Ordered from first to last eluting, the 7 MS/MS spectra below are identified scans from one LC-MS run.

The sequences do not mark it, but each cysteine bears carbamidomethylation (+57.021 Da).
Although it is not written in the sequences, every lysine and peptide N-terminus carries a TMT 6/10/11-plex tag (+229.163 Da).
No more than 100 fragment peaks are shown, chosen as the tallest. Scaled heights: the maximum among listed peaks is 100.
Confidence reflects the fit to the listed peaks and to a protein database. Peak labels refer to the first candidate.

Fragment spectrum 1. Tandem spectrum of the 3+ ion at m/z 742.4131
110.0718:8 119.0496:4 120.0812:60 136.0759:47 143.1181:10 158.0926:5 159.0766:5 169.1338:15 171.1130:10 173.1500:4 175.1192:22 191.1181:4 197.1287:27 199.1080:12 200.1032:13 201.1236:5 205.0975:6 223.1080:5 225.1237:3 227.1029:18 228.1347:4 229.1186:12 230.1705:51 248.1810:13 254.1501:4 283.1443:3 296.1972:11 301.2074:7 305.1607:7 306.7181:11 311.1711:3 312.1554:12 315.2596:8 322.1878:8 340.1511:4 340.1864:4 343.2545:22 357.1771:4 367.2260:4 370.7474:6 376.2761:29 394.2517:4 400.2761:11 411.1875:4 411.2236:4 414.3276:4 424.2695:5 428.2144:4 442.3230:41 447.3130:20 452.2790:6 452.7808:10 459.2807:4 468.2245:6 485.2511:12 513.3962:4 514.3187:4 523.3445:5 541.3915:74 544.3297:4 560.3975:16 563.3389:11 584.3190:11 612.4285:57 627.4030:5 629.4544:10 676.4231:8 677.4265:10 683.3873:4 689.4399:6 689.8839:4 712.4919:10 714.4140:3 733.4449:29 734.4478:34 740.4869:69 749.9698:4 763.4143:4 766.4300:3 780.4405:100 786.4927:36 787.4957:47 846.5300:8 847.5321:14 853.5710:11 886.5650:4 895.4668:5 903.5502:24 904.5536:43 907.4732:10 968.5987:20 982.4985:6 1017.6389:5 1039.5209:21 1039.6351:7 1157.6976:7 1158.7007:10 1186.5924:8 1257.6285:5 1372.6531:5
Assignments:
175.1192: y_1
322.1878: y_2
485.2511: y_3
584.3190: y_4
683.3873: y_5
780.4405: y_6
895.4668: y_7
982.4985: y_8
1039.5209: y_9
1186.5924: y_10
1257.6285: y_11
1372.6531: y_12
343.2545: b_1
442.3230: b_2
541.3915: b_3
612.4285: b_4
740.4869: b_5
853.5710: b_6
968.5987: b_7
1039.6351: b_8
158.0926: y_1-NH3
305.1607: y_2-NH3
468.2245: y_3-NH3
763.4143: y_6-NH3
315.2596: a_1
414.3276: a_2
513.3962: a_3
712.4919: a_5
143.1181: int VA-CO
169.1338: int PV-CO
171.1130: int VA
197.1287: int PV
200.1032: int AQ
201.1236: int ID-CO
205.0975: int FG
229.1186: int ID
296.1972: int PVV
312.1554: int DPV
357.1771: int QID
411.2236: int DPVV
428.2144: int AQID
120.0812: immonium F
136.0759: immonium Y
230.1705: tag ion
Call: LVVAQIDAFGSDPVVYFR
Estimated confidence: confident, 99%
Order not fixed by the main ion series: none
Likely co-fragmented peptide: AVYLGIGLASYVPELAK, 3+, precursor 741.45. Ions: y_1 376.2761, b_2 400.2761, y_2 447.3130, y_3 560.3975, b_3 563.3389, b_4 676.4231, y_4 689.4399, b_5 733.4449, y_5 786.4927, b_6 846.5300, b_7 903.5502

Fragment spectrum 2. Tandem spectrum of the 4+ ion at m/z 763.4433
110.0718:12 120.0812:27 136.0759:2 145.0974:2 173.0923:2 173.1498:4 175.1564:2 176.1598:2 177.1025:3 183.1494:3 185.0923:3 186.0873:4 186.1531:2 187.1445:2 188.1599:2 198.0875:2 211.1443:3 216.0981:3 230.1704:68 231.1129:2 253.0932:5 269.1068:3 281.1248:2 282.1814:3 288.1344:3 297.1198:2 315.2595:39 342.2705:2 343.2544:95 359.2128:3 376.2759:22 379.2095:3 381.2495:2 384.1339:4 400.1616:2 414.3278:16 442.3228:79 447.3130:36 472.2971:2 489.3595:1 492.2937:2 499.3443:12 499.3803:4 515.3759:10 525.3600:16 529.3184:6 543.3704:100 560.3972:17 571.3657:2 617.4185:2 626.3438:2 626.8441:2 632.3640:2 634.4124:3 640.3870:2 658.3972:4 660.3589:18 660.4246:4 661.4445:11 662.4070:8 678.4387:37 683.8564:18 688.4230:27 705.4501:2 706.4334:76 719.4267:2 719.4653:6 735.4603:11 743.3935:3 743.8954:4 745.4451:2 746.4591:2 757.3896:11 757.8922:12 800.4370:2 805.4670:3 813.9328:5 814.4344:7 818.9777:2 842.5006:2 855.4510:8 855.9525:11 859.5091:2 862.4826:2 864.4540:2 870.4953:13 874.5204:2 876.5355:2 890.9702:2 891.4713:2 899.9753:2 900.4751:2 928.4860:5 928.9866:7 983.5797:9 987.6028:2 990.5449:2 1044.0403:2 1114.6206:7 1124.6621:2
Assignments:
376.2759: y_1
489.3595: y_2
617.4185: y_3
746.4591: y_4
874.5204: y_5
987.6028: y_6
1124.6621: y_7
343.2544: b_1
442.3228: b_2
571.3657: b_3
658.3972: b_4
805.4670: b_5
862.4826: b_6
990.5449: b_7
640.3870: b_4-H2O
315.2595: a_1
414.3278: a_2
543.3704: a_3
183.1494: int LP-CO
186.0873: int GQ
211.1443: int LP
269.1068: int MH
282.1814: int ALP
379.2095: int HLQ
381.2495: int PLAV
110.0718: immonium H
120.0812: immonium F
230.1704: tag ion
Call: IVESFGQQLALPLAVMHLQEQLK
Estimated confidence: confident, 99%
Order not fixed by the main ion series: Q8-M16
Likely co-fragmented peptide: ELGMPIIMHDFLTAGFTANTTLAK, 4+, precursor 763.42. Ions: y_2 447.3130, b_2 472.2971, b_3 529.3184, y_3 560.3972, b_4 660.3589, y_4 661.4445, b_6 870.4953, y_6 876.5355, b_7 983.5797, b_8 1114.6206

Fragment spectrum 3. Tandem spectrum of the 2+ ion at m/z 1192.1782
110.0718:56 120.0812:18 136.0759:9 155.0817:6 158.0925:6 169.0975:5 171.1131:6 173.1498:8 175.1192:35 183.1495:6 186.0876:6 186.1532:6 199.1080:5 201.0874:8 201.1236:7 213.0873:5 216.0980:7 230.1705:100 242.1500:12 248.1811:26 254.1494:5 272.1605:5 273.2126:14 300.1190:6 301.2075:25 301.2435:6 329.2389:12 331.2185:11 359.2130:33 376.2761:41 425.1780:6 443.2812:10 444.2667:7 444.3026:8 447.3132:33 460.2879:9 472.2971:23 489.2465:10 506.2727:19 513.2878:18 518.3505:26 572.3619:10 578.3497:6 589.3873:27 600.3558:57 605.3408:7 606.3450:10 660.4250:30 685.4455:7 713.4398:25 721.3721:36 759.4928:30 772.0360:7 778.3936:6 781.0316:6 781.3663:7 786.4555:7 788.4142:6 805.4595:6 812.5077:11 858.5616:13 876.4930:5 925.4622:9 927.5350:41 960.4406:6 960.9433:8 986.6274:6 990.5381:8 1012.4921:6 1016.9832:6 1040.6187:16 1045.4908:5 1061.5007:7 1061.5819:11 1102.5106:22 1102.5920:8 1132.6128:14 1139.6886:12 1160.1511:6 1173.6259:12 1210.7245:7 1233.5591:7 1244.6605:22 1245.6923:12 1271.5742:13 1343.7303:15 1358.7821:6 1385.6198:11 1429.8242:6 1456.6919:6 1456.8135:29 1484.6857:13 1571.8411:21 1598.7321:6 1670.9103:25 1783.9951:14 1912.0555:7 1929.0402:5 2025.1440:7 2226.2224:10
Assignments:
175.1192: y_1
460.2879: y_4
1102.5920: y_10
1173.6259: y_11
1244.6605: y_12
1343.7303: y_13
1456.8135: y_14
1571.8411: y_15
1670.9103: y_16
1783.9951: y_17
1912.0555: y_18
2025.1440: y_19
359.2130: b_1
472.2971: b_2
600.3558: b_3
713.4398: b_4
812.5077: b_5
927.5350: b_6
1040.6187: b_7
1139.6886: b_8
1210.7245: b_9
158.0925: y_1-NH3
331.2185: a_1
444.3026: a_2
572.3619: a_3
685.4455: a_4
242.1500: int VAA
254.1494: int GLT-H2O
272.1605: int GLT
230.1705: tag ion
Call: ELQIVDLVAAGLTNQEIATR
Estimated confidence: confident, 99%
Protein's organism: Synechococcus elongatus | Order not fixed by the main ion series: G11-E16, I17-T19

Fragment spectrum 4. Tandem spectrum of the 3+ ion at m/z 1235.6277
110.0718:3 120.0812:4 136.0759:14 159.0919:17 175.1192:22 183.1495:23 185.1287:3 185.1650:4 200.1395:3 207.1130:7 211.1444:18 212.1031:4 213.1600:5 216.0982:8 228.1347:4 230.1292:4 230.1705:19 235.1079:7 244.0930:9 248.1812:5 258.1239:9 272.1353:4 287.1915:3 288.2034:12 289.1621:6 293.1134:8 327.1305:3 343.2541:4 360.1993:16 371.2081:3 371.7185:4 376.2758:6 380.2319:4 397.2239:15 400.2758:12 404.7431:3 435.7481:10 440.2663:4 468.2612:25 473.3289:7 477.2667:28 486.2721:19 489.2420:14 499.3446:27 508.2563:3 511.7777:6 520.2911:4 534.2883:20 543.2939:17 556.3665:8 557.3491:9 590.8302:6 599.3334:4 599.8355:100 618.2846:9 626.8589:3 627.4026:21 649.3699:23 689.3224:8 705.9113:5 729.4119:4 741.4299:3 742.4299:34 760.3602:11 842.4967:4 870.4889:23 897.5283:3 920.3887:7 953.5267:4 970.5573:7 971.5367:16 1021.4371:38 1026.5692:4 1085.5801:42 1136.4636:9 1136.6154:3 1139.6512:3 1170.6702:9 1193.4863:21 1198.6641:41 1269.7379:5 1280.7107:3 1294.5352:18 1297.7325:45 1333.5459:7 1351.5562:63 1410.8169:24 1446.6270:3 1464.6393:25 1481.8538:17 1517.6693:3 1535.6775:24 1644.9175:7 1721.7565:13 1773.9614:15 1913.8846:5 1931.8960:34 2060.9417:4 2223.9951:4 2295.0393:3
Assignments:
175.1192: y_1
289.1621: y_2
360.1993: y_3
489.2420: y_4
618.2846: y_5
689.3224: y_6
760.3602: y_7
920.3887: y_8
1021.4371: y_9
1136.4636: y_10
1193.4863: y_11
1294.5352: y_12
1351.5562: y_13
1464.6393: y_14
1535.6775: y_15
1721.7565: y_16
1931.8960: y_18
2060.9417: y_19
2223.9951: y_20
2295.0393: y_21
287.1915: b_1
400.2758: b_2
499.3446: b_3
556.3665: b_4
627.4026: b_5
742.4299: b_6
870.4889: b_7
971.5367: b_8
1085.5801: b_9
1198.6641: b_10
1297.7325: b_11
1410.8169: b_12
1481.8538: b_13
1644.9175: b_14
1773.9614: b_15
272.1353: y_2-NH3
1333.5459: y_13-H2O
1446.6270: y_14-H2O
1517.6693: y_15-H2O
1913.8846: y_18-H2O
953.5267: b_8-H2O
1280.7107: b_11-NH3
842.4967: a_7
1170.6702: a_10
1269.7379: a_11
183.1495: int PI-CO
185.1287: int IA
185.1650: int LV-CO
200.1395: int NL-CO
207.1130: int AY-CO
211.1444: int PI
213.1600: int LV
216.0982: int TN
228.1347: int NL
230.1292: int WA-CO
235.1079: int AY
244.0930: int DQ
258.1239: int WA
293.1134: int YE
371.2081: int IWA
397.2239: int PIW
468.2612: int PIWA
136.0759: immonium Y
159.0919: immonium W
230.1705: tag ion
Call: GLVGADQTNLVIAYEPIWAIGTGDTCAAEEANR
Estimated confidence: confident, 99%
Order not fixed by the main ion series: P16-I17

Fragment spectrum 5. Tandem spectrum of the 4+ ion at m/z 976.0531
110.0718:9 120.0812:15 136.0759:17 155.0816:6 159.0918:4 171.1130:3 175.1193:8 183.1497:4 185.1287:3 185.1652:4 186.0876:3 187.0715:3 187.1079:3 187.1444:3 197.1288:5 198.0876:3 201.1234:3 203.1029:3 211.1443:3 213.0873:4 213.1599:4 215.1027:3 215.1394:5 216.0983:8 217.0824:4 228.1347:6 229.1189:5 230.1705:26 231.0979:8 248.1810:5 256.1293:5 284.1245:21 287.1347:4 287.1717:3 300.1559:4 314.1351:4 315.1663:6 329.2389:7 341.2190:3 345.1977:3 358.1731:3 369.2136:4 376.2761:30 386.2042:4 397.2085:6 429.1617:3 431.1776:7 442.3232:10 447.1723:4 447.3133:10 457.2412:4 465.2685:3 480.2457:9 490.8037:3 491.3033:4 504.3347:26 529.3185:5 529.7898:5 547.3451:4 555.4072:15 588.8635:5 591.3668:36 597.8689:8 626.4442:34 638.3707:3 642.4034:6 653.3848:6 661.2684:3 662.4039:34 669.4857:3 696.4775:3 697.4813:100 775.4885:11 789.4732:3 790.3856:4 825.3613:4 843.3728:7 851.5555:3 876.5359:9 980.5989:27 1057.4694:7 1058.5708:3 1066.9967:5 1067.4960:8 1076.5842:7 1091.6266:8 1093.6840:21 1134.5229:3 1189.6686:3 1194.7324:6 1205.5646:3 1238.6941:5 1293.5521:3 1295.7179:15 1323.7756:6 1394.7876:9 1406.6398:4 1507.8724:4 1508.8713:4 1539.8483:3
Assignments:
376.2761: y_1
447.3133: y_2
504.3347: y_3
591.3668: y_4
662.4039: y_5
775.4885: y_6
876.5359: y_7
1091.6266: y_9
1238.6941: y_10
1295.7179: y_11
1394.7876: y_12
1507.8724: y_13
329.2389: b_1
442.3232: b_2
555.4072: b_3
626.4442: b_4
697.4813: b_5
851.5555: b_7
980.5989: b_8
1093.6840: b_9
1194.7324: b_10
1323.7756: b_11
1539.8483: b_13
669.4857: a_5
155.0816: int PG
171.1130: int AV
185.1287: int LA
185.1652: int VI-CO
187.0715: int GE
187.1079: int DV-CO
187.1444: int IT-CO
197.1288: int IT-H2O
198.0876: int NT-H2O
201.1234: int DL-CO
203.1029: int TT
213.0873: int TE-H2O
213.1599: int VI
215.1027: int DV
215.1394: int IT
216.0983: int NT
217.0824: int TD
228.1347: int GAV
229.1189: int DL
231.0979: int TE
284.1245: int PGE
287.1347: int AASG
300.1559: int GEI
315.1663: int SGAV
341.2190: int GAVI
397.2085: int PGEI
431.1776: int TDVD
447.1723: int TETD
120.0812: immonium F
230.1705: tag ion
1508.8713: y_13 M+1
Call: VLLAAPGEITETDVDLAAASGAVIVGFNTTLASGAK
Estimated confidence: fairly confident, 90%
Order not fixed by the main ion series: P6-G7, T12-D13, V14-V23, N28-T29

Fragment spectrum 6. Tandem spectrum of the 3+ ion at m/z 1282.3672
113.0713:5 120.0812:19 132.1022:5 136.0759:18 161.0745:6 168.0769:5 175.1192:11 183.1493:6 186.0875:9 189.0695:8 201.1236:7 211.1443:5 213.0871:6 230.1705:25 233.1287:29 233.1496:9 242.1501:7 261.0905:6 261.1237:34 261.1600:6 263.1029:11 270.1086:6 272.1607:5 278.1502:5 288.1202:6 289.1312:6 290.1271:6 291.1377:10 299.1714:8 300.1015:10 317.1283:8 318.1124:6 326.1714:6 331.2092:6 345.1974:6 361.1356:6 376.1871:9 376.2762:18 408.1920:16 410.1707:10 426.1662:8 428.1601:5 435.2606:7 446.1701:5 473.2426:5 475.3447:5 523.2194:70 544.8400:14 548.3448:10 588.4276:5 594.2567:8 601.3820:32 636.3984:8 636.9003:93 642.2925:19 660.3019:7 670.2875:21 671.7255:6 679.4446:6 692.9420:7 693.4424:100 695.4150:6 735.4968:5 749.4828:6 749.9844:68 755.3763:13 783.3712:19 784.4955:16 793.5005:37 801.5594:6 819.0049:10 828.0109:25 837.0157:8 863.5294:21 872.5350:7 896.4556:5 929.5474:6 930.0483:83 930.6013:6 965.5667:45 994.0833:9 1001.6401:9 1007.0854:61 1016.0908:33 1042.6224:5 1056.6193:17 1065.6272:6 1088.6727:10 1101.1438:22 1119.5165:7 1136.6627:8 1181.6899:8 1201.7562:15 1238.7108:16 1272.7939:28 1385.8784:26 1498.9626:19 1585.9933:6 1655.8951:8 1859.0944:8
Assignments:
132.1022: y_1
233.1496: y_2
801.5594: b_3
930.6013: b_4
1001.6401: b_5
1088.6727: b_6
544.8400: b_6 2+
1201.7562: b_7
601.3820: b_7 2+
1272.7939: b_8
636.9003: b_8 2+
1385.8784: b_9
693.4424: b_9 2+
1498.9626: b_10
749.9844: b_10 2+
1585.9933: b_11
793.5005: b_11 2+
837.0157: b_12 2+
872.5350: b_13 2+
1859.0944: b_14
930.0483: b_14 2+
965.5667: b_15 2+
1016.0908: b_16 2+
1065.6272: b_17 2+
1101.1438: b_18 2+
1136.6627: b_19 2+
660.3019: y_6-H2O
784.4955: b_11-H2O 2+
828.0109: b_12-H2O 2+
863.5294: b_13-H2O 2+
1007.0854: b_16-H2O 2+
1056.6193: b_17-H2O 2+
161.0745: int GM-CO
186.0875: int QG
189.0695: int GM
201.1236: int SL
233.1287: int PY-CO
242.1501: int IQ
261.0905: int ME
261.1237: int PY
261.1600: int FL
263.1029: int FD
270.1086: int EAS-H2O
272.1607: int ASL
288.1202: int EAS
299.1714: int IQG
300.1015: int GME-H2O
317.1283: int QGM
318.1124: int GME
361.1356: int SSAD
376.1871: int DFL
408.1920: int PYF
410.1707: int FDF
426.1662: int YFD
446.1701: int QGME
523.2194: int PYFD
670.2875: int PYFDF
783.3712: int PYFDFL
120.0812: immonium F
136.0759: immonium Y
230.1705: tag ion
Call: TLKEASLALLSSADATVAAPYFDFLIQGMETI
Estimated confidence: confident, 99%
Protein's organism: Synechococcus sp. | Order not fixed by the main ion series: T1-K3, P20-E30

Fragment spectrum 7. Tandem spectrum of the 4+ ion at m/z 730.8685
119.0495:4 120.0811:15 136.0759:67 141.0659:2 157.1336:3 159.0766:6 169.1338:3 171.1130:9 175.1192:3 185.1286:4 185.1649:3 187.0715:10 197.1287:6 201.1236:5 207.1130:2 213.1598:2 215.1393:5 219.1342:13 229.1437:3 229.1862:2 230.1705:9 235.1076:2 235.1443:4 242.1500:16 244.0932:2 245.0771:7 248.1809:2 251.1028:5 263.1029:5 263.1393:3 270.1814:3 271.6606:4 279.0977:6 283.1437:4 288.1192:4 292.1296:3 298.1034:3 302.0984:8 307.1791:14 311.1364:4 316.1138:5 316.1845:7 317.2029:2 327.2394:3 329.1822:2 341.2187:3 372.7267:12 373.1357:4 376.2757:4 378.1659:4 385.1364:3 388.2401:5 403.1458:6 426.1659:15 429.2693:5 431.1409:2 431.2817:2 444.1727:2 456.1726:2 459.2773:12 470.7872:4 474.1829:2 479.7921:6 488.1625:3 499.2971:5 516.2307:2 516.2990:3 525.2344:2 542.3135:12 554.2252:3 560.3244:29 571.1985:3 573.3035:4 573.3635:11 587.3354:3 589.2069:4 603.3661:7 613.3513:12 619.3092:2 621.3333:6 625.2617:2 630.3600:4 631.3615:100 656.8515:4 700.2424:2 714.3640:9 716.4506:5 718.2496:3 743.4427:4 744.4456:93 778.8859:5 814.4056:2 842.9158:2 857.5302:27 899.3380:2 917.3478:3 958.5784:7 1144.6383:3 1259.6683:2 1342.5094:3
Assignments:
219.1342: y_2
317.2029: b_1
388.2401: b_2
459.2773: b_3
560.3244: b_4
631.3615: b_5
744.4456: b_6
857.5302: b_7
958.5784: b_8
1144.6383: b_10
1259.6683: b_11
201.1236: y_2-H2O
329.1822: y_4-H2O
542.3135: b_4-H2O
613.3513: b_5-H2O
431.2817: a_3
603.3661: a_5
716.4506: a_6
141.0659: int TG-H2O
157.1336: int AL-CO
159.0766: int TG
171.1130: int IG
185.1286: int AL
185.1649: int VI-CO
187.0715: int GE
197.1287: int LT-H2O
207.1130: int AY-CO
213.1598: int VI
215.1393: int LT
235.1076: int AY
235.1443: int YV-CO
242.1500: int IGA
245.0771: int ED
251.1028: int DY-CO
263.1029: int FD
263.1393: int YV
270.1814: int VIG
279.0977: int DY
283.1437: int YF-CO
288.1192: int TGE
292.1296: int GAY
298.1034: int EDA-H2O
302.0984: int GED
311.1364: int YF
316.1138: int EDA
341.2187: int VIGA
373.1357: int GEDA
378.1659: int DYV
403.1458: int TGED
426.1659: int YFD
431.1409: int EDAD
525.2344: int FDYV
120.0811: immonium F
136.0759: immonium Y
230.1705: tag ion
Call: SAATALLTGEDADEAGAYFDYVIGALS
Estimated confidence: fairly confident, 90%
Protein's organism: Synechococcus sp. | Order not fixed by the main ion series: G9-E10, A12-A25, L26-S27

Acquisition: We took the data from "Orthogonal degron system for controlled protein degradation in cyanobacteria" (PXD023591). The sample was sourced from Synechococcus elongatus PCC 7942 = FACHB-805. The sample: strain: PCC 7942; method: TMT labelling, nanoLC-MS/MS Q Exactive HF-X, HCD DDA; mixed conditions: uninduced, 2 h induced, 4 h induced degron system (3 replicates each). Digestion was done with trypsin.